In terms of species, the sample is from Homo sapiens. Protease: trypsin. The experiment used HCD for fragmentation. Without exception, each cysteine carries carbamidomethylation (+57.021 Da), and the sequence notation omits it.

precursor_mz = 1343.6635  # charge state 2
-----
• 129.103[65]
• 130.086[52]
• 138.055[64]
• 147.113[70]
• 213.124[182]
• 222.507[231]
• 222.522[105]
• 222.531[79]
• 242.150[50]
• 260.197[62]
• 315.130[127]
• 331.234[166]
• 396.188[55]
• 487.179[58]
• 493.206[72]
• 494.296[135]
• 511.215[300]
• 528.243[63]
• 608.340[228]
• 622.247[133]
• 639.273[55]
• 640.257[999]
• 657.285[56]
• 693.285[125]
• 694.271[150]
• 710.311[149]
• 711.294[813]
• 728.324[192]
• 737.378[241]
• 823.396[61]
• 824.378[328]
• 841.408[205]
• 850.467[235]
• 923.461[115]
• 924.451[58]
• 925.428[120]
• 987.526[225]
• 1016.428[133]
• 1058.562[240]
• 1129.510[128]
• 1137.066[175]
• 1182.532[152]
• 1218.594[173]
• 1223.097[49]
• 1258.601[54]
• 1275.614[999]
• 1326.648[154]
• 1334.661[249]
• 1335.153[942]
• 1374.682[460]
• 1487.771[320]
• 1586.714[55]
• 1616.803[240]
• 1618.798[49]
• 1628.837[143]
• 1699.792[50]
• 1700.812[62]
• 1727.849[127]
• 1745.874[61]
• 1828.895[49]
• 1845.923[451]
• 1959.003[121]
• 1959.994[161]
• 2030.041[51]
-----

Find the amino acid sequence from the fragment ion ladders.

The 2+ precursor ion, m/z 1343.6635, has neutral mass 2685.312 Da.

The y series is read from the C-terminus and starts from water plus a proton (19.018):
y1 147.113: +128.095 = K
y2 260.197: +113.084 = L/I
y3 331.234: +71.037 = A
y4 494.296: +163.062 = Y
y5 608.340: +114.044 = N
y6 737.378: +129.038 = E
y7 850.467: +113.089 = L/I
y8 987.526: +137.059 = H
y9 1058.562: +71.036 = A
y10 1218.594: +160.032 = C(+57.02)
y11 1275.614: +57.020 = G
y12 1374.682: +99.068 = V
y13 1487.771: +113.089 = L/I
y14 1616.803: +129.032 = E
y16 1845.923: +229.120 = a gap that could be Q + T
y17 1959.003: +113.080 = L/I
y18 2030.041: +71.038 = A
From the last y ion to the intact peptide (MH+): 656.28 = an unresolved gap

b series, N-terminal residue first, counted from a proton (1.007):
b2 242.150: +241.143 = a gap that could be L/I + Q
b? 528.243: +286.093 = an unresolved gap
b? 657.285: +129.042 = E
b? 728.324: +71.039 = A
b? 841.408: +113.084 = L/I
b? 1699.792: +858.384 = an unresolved gap

Partial sequence: [gap 241.143][gap 286.093]EAL[gap 229.120]ELVGCAHLENYALK. L stands for leucine or isoleucine, which have the same mass.

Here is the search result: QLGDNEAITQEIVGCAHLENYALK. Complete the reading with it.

Gap 241.143 -> QL (241.143)
Gap 286.093 -> GDN (286.091)
Gap 229.120 -> TQ (229.106)
Total: 2685.307 Da calculated, 2685.312 Da from the precursor.

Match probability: 99%
Ion assignments: 129.103 is y1-H2O | 130.086 is y1-NH3 | 147.113 is y1 | 242.150 is b2 | 260.197 is y2 | 315.130 is internal NEA | 331.234 is y3 | 396.188 is b4-H2O | 494.296 is y4 | 511.215 is b5-NH3 | 528.243 is b5 | 608.340 is y5 | 639.273 is b6-H2O | 640.257 is b6-NH3 | 657.285 is b6 | 710.311 is b7-H2O | 711.294 is b7-NH3 | 728.324 is b7 | 737.378 is y6 | 823.396 is b8-H2O | 824.378 is b8-NH3 | 841.408 is b8 | 850.467 is y7 | 923.461 is y16++ | 924.451 is b9-H2O | 925.428 is b9-NH3 | 987.526 is y8 | 1058.562 is y9 | 1137.066 is y20++ | 1182.532 is b11-NH3 | 1218.594 is y10 | 1223.097 is y22++ | 1258.601 is y11-NH3 | 1275.614 is y11 | 1334.661 is parent-H2O++ | 1335.153 is parent-NH3++ | 1374.682 is y12 | 1487.771 is y13 | 1616.803 is y14 | 1699.792 is b16 | 1727.849 is y15-NH3 | 1828.895 is y16-NH3 | 1845.923 is y16 | 1959.003 is y17 | 1959.994 is y17 M+1 | 2030.041 is y18